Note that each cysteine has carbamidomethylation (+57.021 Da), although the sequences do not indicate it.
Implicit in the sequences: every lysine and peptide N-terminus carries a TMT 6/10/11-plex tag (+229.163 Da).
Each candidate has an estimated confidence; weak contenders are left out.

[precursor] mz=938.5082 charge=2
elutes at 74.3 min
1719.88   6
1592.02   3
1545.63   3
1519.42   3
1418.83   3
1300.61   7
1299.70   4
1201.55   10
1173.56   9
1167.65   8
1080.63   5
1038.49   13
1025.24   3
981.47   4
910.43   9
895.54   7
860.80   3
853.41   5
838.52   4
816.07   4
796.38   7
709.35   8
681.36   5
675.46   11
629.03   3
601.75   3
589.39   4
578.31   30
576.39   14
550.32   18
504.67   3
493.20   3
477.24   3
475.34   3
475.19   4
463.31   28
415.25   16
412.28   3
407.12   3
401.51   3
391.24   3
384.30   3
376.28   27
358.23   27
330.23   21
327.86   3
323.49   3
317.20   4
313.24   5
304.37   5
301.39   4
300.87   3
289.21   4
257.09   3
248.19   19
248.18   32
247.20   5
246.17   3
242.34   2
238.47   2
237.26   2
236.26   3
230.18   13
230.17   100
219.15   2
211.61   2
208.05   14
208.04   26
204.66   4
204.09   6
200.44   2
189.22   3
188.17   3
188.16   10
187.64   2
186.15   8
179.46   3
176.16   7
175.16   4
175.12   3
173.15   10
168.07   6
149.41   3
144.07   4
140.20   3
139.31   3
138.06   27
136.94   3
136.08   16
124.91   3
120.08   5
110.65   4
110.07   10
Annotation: whole tag (230.17); b3 (578.31); y2 (463.31); y1 (376.28); b1 (358.23); a1 (330.23); a3 (550.32); b2 (415.25); immonium Y (136.08); y3 (576.39); b9 (1038.49); y4 (675.46); b10 (1201.55); b7 (910.43); a10 (1173.56); b4 (709.35); y10 (1167.65); b11 (1300.61); y6 (895.54); b5 (796.38); b6 (853.41); y9 (1080.63); a4 (681.36); b8 (981.47); y5 (838.52)
Top candidate: QGYMSGGAGYVLSK (secure)
PTMs: only the fixed ones
Elemental formula: C78[13C]8H136N18[15N]2O24S
Mass error: +2.8 ppm
Cleavages seen: 13 of 13
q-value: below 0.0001
Protein: Glycoprotein-N-acetylgalactosamine 3-beta-galactosyltransferase 1 (C1GALT1, Q9NS00)
Protein's organism: Homo sapiens
Measured neutral mass: 1875.002 Da

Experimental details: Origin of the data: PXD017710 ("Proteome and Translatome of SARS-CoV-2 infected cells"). Organism: Homo sapiens. Recorded for this sample: run type: fraction series; material: cells; fraction: 6. Protein digestion was performed with trypsin. MS2 spectra: HCD, acquired on Q Exactive HF.